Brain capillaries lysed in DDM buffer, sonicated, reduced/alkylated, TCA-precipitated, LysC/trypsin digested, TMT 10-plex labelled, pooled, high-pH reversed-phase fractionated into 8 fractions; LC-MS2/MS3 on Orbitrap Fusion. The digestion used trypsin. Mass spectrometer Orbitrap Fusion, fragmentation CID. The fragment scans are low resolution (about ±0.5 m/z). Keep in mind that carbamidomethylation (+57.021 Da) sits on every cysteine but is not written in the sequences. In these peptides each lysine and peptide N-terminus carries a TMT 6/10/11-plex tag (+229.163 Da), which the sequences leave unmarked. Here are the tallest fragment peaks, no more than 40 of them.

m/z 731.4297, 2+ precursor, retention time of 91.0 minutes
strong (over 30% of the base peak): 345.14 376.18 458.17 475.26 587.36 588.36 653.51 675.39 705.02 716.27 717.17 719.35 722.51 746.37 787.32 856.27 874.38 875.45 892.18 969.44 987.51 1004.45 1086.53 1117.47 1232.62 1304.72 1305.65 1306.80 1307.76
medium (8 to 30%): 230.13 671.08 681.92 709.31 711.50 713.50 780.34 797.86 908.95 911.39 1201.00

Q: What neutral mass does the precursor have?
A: Subtract 1.00728 from the m/z and multiply the result by 2: 1460.845 Da.

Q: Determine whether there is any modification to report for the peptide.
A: Modifications to report: none.

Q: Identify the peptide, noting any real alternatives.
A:
1. DIEEASLVK (very high, 99%)

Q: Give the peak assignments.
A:
345.14	b1+
376.18	y1+
458.17	b2+
475.26	y2+
587.36	b3+
588.36	y3+
675.39	y4+
716.27	b4+
717.17	b4+ iso1
722.51	p-H2O++
746.37	y5+
787.32	b5+
874.38	b6+
875.45	y6+
969.44	b7-H2O+
987.51	b7+
1004.45	y7+
1086.53	b8+
1117.47	y8+

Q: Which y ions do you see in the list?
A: y1, y2, y3, y4, y5, y6, y7 and y8.

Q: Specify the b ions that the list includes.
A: b1, b2, b3, b4, b5, b6, b7 and b8.